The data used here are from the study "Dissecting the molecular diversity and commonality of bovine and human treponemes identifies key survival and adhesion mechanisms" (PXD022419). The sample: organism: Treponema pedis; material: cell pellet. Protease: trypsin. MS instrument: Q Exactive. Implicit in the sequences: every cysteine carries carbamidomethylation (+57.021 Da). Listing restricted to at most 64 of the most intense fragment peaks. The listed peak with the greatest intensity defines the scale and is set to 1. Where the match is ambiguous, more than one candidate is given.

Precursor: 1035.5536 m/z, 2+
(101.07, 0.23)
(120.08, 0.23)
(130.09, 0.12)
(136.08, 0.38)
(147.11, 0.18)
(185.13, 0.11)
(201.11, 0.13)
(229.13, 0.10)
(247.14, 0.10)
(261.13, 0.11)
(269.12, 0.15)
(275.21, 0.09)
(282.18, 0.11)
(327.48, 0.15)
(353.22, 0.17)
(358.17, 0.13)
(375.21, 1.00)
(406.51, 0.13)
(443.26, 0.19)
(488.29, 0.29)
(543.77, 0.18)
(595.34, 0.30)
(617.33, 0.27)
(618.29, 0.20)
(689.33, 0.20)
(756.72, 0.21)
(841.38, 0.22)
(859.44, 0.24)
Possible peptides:
  AGTQLM(+15.99)LQEPLAALELPMK (90%)
Chemical formula: C91H156N22O28S2
Mass error: +1.2 ppm
Bonds covered: 7 of 18
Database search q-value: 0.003
Fragment annotation: 101.07 = a2; 130.09 = y1-NH3; 147.11 = y1; 185.13 = int. LA; 261.13 = y2-NH3; 282.18 = int. PLA; 353.22 = int. PLAA; 358.17 = b4; 375.21 = y3; 488.29 = y4; 595.34 = int. PLAALE; 617.33 = y5; 618.29 = b6; 859.44 = b8